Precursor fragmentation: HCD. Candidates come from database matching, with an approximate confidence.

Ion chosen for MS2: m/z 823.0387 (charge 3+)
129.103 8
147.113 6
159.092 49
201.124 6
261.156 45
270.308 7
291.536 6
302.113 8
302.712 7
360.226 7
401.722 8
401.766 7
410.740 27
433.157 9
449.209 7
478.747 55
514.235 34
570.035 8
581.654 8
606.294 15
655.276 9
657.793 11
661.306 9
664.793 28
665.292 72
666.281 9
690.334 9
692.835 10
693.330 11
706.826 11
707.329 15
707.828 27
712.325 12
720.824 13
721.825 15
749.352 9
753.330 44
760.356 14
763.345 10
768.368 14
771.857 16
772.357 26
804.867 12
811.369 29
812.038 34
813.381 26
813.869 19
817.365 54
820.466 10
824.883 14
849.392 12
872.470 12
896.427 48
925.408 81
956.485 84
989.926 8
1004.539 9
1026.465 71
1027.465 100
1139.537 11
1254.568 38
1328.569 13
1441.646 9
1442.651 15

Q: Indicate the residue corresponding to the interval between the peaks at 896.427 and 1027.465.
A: The difference is 131.038, which corresponds to methionine (M), residue mass 131.040.

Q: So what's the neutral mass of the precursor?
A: (m/z − 1.00728) × 3 = 2466.094 Da.

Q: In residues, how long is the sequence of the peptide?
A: It contains 22 residues.

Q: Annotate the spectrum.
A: {"129.10": "y1-H2O", "147.11": "y1", "159.09": "imm W", "201.12": "SI internal", "261.16": "y2", "302.11": "WD internal", "360.23": "y3", "433.16": "MWD internal", "514.24": "b10^2", "606.29": "y5", "655.28": "b7", "664.79": "b12^2", "712.33": "b13-H2O^2", "720.82": "y12^2", "753.33": "y6", "763.35": "b14-NH3^2", "768.37": "b8", "771.86": "b14^2", "772.36": "b14^2 M+1", "813.38": "b15-H2O^2", "813.87": "b15-NH3^2", "817.37": "parent-NH3^3", "849.39": "b16-NH3^2", "896.43": "b9", "925.41": "y8", "1026.47": "y9", "1027.47": "b10", "1139.54": "y10", "1254.57": "y11", "1328.57": "b12", "1441.65": "b13", "1442.65": "b13 M+1"}

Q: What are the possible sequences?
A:
  TGHTNGSIQMWDLTTAM(+15.99)DMVNK	highly likely, 95%

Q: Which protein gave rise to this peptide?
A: BTB/POZ domain-containing protein KCTD3 (KCTD3, Q9Y597), residues 557 to 578.

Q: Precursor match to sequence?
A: Theoretical m/z 823.0399; mass error -1.4 ppm.

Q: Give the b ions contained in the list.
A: b7, b8, b9, b10, b12, b13 and b14.